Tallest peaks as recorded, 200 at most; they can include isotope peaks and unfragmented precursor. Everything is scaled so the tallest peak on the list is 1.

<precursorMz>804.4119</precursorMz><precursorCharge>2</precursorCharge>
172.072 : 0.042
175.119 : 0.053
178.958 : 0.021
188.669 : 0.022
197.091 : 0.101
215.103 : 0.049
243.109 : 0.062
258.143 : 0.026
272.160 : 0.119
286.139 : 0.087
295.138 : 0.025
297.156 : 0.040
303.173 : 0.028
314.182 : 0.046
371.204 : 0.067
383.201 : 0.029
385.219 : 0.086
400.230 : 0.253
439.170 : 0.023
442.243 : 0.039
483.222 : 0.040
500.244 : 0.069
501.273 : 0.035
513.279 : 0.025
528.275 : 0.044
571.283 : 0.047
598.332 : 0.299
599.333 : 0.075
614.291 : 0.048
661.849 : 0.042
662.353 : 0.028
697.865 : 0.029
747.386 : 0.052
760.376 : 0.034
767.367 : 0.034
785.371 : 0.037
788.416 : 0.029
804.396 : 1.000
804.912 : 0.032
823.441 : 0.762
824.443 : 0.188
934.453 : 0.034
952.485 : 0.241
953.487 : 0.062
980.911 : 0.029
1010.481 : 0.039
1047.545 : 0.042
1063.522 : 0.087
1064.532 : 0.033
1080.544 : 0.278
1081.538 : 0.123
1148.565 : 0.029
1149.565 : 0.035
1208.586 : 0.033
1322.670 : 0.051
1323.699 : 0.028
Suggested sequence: [+42.0106]-TAAK[+114.0429]QEPQPTPGAR
Match confidence: 99%
Alternative assignments: -
Modified residues: acetylation on the N-terminus and a diglycine remnant of ubiquitin on K4
Molecular formula: C67H110N22O24
Monoisotopic mass: 1606.8063 Da
Explained intensity: 67%
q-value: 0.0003
Species: Homo sapiens
Measured neutral mass: 1606.809 Da
Interpreted peaks:
175.119 → y1
197.091 → b2-H2O
215.103 → b2
258.143 → a3
286.139 → b3
303.173 → y3
314.182 → internal AK[+114.0429]
371.204 → internal K[+114.0429]Q
383.201 → y4-NH3
385.219 → internal AAK[+114.0429]
400.230 → y4
442.243 → internal AK[+114.0429]Q
483.222 → internal QEPQ
500.244 → internal K[+114.0429]QE
501.273 → y5
513.279 → internal AAK[+114.0429]Q
528.275 → b4
571.283 → internal AK[+114.0429]QE
598.332 → y6
599.333 → y6 iso1
661.849 → y11²⁺
662.353 → y11²⁺ iso1
767.367 → b6-H2O
785.371 → b6
823.441 → y8
824.443 → y8 iso1
952.485 → y9
953.487 → y9 iso1
1010.481 → b8
1063.522 → y10-NH3
1064.532 → y10-NH3 iso1
1080.544 → y10
1081.538 → y10 iso1
1208.586 → b10
1322.670 → y11

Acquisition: Sample origin: Homo sapiens. Conditions of this sample: strain: HAP1; material: cells; dose: 5 µM; time: 4 hours; extract: diGly (ubiquitin remnant) peptide enrichment. Protease for the digest: trypsin. Spectra were acquired by HCD fragmentation; the instrument was Q Exactive Plus.